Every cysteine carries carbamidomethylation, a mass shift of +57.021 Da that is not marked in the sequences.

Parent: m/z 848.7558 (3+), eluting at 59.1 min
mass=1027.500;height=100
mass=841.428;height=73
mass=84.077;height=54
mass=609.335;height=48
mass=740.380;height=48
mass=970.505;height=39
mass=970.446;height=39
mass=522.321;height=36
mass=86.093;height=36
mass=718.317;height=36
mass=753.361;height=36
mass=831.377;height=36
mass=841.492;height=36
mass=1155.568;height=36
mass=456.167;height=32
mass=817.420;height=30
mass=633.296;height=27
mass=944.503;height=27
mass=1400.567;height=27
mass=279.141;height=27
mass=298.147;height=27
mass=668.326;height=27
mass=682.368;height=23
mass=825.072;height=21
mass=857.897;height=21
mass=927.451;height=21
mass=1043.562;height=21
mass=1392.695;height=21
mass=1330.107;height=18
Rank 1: YPDNEVLIVTTGSQGETMSALYR [0.99]
Theoretical neutral mass: 2543.2214 Da | Precursor error: +9.5 ppm | Cleavages seen: 11 of 22 | From protein: Ribonuclease J (rnj, Q9ZJI6) | Position in protein: 425-447 | Taxon: Helicobacter pylori
Assignments: 522.321 (y4), 609.335 (y5), 668.326 (internal PDNEVL), 718.317 (b6), 740.380 (y6), 831.377 (b7), 841.428 (y7), 927.451 (b8-17), 944.503 (b8), 970.446 (y8), 1027.500 (y9), 1043.562 (b9), 1155.568 (y10)

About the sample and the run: Sample details: organism: Helicobacter pylori. The proteins had been digested by trypsin.